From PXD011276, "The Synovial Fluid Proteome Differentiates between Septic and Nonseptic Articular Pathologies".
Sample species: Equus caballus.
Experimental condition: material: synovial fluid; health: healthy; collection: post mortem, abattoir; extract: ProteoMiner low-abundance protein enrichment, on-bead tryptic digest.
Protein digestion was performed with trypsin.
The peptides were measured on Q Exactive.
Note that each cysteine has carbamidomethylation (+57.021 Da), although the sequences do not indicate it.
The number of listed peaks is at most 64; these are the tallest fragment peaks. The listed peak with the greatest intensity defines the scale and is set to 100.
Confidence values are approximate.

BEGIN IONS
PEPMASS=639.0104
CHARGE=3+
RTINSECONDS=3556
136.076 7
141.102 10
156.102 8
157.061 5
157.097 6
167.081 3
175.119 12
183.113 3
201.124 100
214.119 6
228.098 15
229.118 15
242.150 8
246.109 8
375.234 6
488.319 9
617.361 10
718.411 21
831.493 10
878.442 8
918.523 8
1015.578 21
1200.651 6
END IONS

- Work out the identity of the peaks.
  175.119 y1 +R
375.234 y3 +SL
488.319 y4 +L
617.361 y5 +E
718.411 y6 +T
831.493 y7 +L
918.523 y8 +S
1015.578 y9 +P
1200.651 y11 +AN
229.118 b2 +DI
201.124 a2
228.098 internal SSA-H2O
242.150 internal LQ
246.109 internal SSA

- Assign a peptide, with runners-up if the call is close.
  DISSALQANPSLTELSLR [99%]

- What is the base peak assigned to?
  m/z 201.124 is identified as a2, representing the first 2 residues (DI), charge 1+, minus CO.